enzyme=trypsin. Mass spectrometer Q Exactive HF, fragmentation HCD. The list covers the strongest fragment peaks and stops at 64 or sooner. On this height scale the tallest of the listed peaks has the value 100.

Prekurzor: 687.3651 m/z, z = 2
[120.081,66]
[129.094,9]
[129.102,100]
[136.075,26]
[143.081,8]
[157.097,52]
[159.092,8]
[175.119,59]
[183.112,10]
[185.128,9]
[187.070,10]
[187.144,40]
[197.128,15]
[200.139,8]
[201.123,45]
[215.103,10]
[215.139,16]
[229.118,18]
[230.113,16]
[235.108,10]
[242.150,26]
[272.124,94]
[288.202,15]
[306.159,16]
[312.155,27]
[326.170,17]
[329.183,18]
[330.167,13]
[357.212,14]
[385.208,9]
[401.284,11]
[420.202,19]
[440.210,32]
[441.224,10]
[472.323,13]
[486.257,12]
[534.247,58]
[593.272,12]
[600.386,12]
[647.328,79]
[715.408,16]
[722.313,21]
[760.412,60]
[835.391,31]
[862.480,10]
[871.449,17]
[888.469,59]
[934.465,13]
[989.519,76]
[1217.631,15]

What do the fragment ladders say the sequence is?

Given a precursor m/z of 687.3651 and a charge of 2+, the neutral mass equals 1372.716 Da.

y series read C-terminus first; origin at water plus a proton (19.018):
y1 175.119: +156.101 = R
y2 306.159: +131.040 = M
y3 420.202: +114.043 = N
y4 534.247: +114.045 = N
y5 647.328: +113.081 = L/I
y6 760.412: +113.084 = L/I
y7 888.469: +128.057 = Q
y8 989.519: +101.050 = T
y10 1217.631: +228.112 = perhaps D + L/I, or E + V, or M + P (order unknown)
From the last y ion to the whole peptide (MH+): 156.09 = perhaps R, or G + V (order unknown)

The b-ion series, read from the N-terminus, with a start of 1.007 (one proton):
b ion 157.097: +156.090 = perhaps R, or G + V (order unknown)
b ion 272.124: +115.027 = D
b ion 385.208: +113.084 = L/I
b ion 486.257: +101.049 = T

Sequence with mass gaps: <gap 156.090>DLTQLLNNMR. I and L are not distinguished.

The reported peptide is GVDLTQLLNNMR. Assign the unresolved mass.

156.090 = GV (calculated 156.090)
Its calculated mass is 1372.713 Da, and the precursor gives 1372.716.

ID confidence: 99%
Annotated peaks: 129.102 -> a2; 157.097 -> b2; 175.119 -> y1; 187.144 -> internal LT-28; 197.128 -> internal LT-18; 201.123 -> internal DL-28; 215.103 -> internal VD; 215.139 -> internal LT; 229.118 -> internal DL; 230.113 -> internal TQ; 242.150 -> internal QL; 272.124 -> b3; 306.159 -> y2; 312.155 -> internal DLT-18; 330.167 -> internal DLT; 357.212 -> a4; 385.208 -> b4; 420.202 -> y3; 486.257 -> b5; 534.247 -> y4; 647.328 -> y5; 760.412 -> y6; 871.449 -> y7-17; 888.469 -> y7; 989.519 -> y8; 1217.631 -> y10